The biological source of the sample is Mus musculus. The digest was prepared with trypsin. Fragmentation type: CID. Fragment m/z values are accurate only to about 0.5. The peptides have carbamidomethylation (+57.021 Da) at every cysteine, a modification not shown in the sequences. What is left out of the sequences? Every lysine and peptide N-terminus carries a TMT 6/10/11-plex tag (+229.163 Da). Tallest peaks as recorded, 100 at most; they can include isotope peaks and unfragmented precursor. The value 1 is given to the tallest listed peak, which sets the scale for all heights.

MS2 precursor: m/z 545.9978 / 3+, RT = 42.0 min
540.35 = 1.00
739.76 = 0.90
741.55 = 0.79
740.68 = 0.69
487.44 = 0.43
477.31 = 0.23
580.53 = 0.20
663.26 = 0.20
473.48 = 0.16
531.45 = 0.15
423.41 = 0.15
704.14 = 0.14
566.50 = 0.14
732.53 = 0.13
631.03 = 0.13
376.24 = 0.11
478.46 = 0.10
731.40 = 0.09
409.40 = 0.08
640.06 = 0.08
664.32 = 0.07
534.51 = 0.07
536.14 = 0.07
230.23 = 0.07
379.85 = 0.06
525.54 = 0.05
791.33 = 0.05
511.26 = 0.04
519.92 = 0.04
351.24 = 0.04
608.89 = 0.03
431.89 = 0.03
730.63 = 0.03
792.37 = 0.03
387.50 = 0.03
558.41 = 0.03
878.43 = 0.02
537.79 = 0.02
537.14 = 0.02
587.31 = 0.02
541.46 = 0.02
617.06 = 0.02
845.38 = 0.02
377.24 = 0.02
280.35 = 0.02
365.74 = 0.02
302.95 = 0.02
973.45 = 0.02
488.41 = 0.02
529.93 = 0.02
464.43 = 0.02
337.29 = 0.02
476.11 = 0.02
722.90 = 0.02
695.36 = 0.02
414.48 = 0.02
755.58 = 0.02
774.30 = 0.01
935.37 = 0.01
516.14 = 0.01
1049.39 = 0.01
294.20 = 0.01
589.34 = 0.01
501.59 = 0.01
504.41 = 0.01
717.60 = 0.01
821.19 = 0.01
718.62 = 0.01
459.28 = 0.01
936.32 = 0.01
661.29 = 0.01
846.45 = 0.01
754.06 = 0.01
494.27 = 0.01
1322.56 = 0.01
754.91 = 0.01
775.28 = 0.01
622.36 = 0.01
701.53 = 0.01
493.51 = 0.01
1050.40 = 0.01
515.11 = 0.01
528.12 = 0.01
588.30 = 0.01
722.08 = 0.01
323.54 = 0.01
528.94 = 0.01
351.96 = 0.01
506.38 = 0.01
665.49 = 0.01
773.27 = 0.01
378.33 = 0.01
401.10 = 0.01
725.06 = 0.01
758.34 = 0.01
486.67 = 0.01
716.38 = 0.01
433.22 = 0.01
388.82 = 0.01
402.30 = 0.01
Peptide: KNGSQWTK 99%
Molecular formula: C65[13C]12H125N16[15N]3O19
Calculated monoisotopic mass: 1634.9713 Da
Mass error: +0.2 ppm
Matched intensity: 50%
Backbone bonds with an ion: 7 of 7
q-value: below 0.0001
Neutral mass: 1634.972 Da
Annotation: p-H2O^3+ 540.35, b3-NH3 741.55, b5^2+ 487.44, y2 477.31, b6^2+ 580.53, y3 663.26, b4^2+ 423.41, b7^2+ 631.03, y1 376.24, y2 iso1 478.46, y3 iso1 664.32, b3^2+ 379.85, y7^2+ 525.54, y4 791.33, b2^2+ 351.24, y4 iso1 792.37, y5 878.43, b1 587.31, b4 845.38, y1 iso1 377.24, b4 iso1 846.45, b1 iso1 588.30